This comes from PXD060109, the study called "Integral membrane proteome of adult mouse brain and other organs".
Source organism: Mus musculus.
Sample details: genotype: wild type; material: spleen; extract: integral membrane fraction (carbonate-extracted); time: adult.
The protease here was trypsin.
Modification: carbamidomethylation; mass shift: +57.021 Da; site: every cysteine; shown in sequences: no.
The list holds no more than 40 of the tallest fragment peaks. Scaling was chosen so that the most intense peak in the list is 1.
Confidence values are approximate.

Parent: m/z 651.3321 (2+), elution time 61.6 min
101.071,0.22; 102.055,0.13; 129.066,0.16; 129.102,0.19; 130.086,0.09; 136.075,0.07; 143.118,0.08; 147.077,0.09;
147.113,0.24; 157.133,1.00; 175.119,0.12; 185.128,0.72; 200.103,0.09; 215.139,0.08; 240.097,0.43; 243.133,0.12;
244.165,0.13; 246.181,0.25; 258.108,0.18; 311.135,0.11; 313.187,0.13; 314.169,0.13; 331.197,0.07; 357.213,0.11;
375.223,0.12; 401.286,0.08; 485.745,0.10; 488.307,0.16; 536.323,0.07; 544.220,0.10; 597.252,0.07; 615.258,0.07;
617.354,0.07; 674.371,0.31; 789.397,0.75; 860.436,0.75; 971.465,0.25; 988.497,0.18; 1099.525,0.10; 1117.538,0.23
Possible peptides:
* ALEQAN[+0.9840]GELEVK - 99%
Modified residues: deamidation on N6 | Calculated monoisotopic mass: 1300.6511 Da | Share of listed intensity explained: 84% | Backbone bonds with an ion: 10 of 11 | Source protein: Keratin, type I cytoskeletal 19 (Krt19, P19001) | Protein positions: 103-114 | Order not shown by the fragments: A1-L2
Fragment annotation:
imm Q 101.071
imm E 102.055
y1-H2O 129.102
y1-NH3 130.086
y1 147.113
a2 157.133
b2 185.128
internal-QA 200.103
internal-LE-CO 215.139
internal-EQ-H2O 240.097
internal-LE 243.133
y2 246.181
internal-EQ 258.108
b3 314.169
y3-H2O 357.213
y3 375.223
y9-H2O++ 485.745
y4 488.307
y5 617.354
y6 674.371
y7 789.397
y8 860.436
y9-NH3 971.465
y9 988.497
y10-H2O 1099.525
y10 1117.538